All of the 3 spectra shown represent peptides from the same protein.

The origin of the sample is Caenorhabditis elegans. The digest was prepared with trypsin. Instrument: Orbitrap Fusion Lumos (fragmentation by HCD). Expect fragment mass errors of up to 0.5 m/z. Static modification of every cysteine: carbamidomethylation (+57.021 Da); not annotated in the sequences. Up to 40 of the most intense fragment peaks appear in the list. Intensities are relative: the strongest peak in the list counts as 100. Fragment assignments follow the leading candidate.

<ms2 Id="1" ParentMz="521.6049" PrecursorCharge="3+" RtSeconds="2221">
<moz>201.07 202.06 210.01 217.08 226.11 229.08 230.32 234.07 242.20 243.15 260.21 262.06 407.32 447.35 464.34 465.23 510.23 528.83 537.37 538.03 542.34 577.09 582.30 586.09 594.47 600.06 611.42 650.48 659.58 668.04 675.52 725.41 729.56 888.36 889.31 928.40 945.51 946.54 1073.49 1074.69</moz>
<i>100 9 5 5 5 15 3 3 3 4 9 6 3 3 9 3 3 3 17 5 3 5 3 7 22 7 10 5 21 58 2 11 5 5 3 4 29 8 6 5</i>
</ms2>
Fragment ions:
- 260.21: y2
- 407.32: y3
- 464.34: y4
- 611.42: y5
- 725.41: y6
- 888.36: y7
- 945.51: y8
- 1073.49: y9
- 537.37: y9(2+)
- 594.47: y10(2+)
- 668.04: y11(2+)
- 229.08: b2
- 242.20: y2-18
- 243.15: y2-17
- 447.35: y4-17
- 659.58: y11-17(2+)
- 201.07: a2
- 465.23: y4 13C
- 889.31: y7 13C
- 946.54: y8 13C
Ranked matches:
1) DLFNKGYNFGFLK (99%)

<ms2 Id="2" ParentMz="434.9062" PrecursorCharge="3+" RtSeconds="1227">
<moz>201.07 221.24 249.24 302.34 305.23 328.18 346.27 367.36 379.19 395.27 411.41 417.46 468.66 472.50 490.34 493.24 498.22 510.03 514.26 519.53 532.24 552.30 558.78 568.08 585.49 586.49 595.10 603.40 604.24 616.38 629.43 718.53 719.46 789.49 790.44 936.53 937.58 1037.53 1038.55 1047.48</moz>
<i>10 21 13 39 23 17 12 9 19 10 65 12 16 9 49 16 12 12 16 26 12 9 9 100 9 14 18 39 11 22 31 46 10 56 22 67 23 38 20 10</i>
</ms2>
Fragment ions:
- 305.23: y3
- 490.34: y5
- 603.40: y6
- 302.34: y6(2+)
- 718.53: y7
- 789.49: y8
- 395.27: y8(2+)
- 936.53: y9
- 468.66: y9(2+)
- 1037.53: y10
- 519.53: y10(2+)
- 568.08: y11(2+)
- 379.19: y11(3+)
- 616.38: y12(2+)
- 411.41: y12(3+)
- 367.36: b4
- 514.26: b5
- 604.24: y6 13C
- 719.46: y7 13C
- 790.44: y8 13C
- 937.58: y9 13C
- 1038.55: y10 13C
Ranked matches:
1) APPTFADLGKSAK (99%)

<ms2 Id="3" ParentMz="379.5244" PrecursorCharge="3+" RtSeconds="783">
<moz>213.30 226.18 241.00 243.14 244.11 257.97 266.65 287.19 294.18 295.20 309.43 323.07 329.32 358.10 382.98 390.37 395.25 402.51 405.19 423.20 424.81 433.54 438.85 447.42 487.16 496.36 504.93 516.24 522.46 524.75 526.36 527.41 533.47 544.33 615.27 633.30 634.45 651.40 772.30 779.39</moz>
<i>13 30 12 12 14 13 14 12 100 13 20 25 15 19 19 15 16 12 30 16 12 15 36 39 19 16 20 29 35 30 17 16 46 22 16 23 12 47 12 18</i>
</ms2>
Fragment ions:
- 294.18: y2
- 423.20: y3
- 522.46: y4
- 651.40: y5
- 779.39: y6
- 390.37: y6(2+)
- 447.42: y7(2+)
- 504.93: y8(2+)
- 533.47: y9(2+)
- 244.11: b3
- 358.10: b4
- 615.27: b6
- 405.19: y3-18
Ranked matches:
1) AGDNKEVEFK (99%)

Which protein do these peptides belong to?
Probable voltage-dependent anion-selective channel (vdac-1, Q21752).

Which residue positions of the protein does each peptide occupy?
APPTFADLGKSAK (2-14), DLFNKGYNFGFLK (15-27), AGDNKEVEFK (34-43).

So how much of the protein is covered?
13% coverage, from 36 of 283 residues.